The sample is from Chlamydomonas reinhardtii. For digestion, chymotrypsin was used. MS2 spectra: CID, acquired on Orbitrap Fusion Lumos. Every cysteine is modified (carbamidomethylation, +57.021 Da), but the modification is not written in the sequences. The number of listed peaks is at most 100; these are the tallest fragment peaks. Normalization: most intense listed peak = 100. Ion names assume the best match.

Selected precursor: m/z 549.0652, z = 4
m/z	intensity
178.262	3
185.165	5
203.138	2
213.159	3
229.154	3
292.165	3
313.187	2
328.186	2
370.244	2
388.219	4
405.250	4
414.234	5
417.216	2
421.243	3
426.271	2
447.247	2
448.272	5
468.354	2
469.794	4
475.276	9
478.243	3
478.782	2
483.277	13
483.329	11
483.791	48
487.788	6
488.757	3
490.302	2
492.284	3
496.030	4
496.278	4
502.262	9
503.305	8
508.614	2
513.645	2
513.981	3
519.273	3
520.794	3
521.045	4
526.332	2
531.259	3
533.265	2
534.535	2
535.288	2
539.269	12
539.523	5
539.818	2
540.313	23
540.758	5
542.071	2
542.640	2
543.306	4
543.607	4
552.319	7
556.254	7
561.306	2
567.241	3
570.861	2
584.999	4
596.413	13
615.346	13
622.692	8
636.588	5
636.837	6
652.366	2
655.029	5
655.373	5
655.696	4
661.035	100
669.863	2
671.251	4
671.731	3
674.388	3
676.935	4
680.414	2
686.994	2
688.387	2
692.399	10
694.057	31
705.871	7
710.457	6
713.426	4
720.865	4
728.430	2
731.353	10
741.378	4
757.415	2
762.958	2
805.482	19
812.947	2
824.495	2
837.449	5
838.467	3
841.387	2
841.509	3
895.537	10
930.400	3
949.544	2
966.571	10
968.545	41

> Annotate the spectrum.
y17 3+ 661.035 | y18 3+ 694.057 | y16 3+ 622.692 | y4 556.254 | internal KDAV 414.234 | a2 185.165 | y15 3+ 584.999 | y18 4+ iso1 521.045 | y17 4+ iso1 496.278 | b12 2+ 676.935 | y17 4+ 496.030 | y18 4+ 520.794 | b14 3+ iso1 513.981 | b2 213.159 | internal KQI 370.244 | b14 3+ 513.645 | y11 2+ 669.863 | y7 841.387 | b3 328.186 | y14 2+ 812.947

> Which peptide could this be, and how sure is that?
IVDLKASKKQIKDAVSRMY
Confidence: 0.99